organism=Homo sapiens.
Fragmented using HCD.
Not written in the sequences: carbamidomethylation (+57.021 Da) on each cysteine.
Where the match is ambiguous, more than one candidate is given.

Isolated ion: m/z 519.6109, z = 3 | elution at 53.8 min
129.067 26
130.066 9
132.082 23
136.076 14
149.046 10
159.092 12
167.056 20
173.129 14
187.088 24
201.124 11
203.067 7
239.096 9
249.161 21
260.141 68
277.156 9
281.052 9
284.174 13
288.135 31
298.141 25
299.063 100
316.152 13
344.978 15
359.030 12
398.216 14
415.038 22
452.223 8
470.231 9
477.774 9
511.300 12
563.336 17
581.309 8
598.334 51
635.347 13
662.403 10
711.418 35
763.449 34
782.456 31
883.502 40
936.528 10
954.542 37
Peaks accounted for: 284.17 is y2 +HK, 398.22 is y3 +N, 511.30 is y4 +L, 598.33 is y5 +S, 711.42 is y6 +L, 782.46 is y7 +A, 883.50 is y8 +T, 954.54 is y9 +A, 477.77 is y9^2, 635.35 is y12^2 +DSI, 288.14 is b2 +TW, 581.31 is y5-NH3, 936.53 is y9-H2O, 260.14 is a2, 173.13 is internal-SI-CO, 201.12 is internal-SI, 203.07 is internal-DS, 298.14 is internal-DSI-H2O, 316.15 is internal-DSI, 159.09 is imm(W)
Best hit: TWDSIATALSLNHK
Reliability: firm
Runners-up: nothing close
Modified residues: none | Formula: C69H109N19O22 | Protein match: Glutamyl aminopeptidase (ENPEP, Q07075) | Precursor neutral mass: 1555.811 Da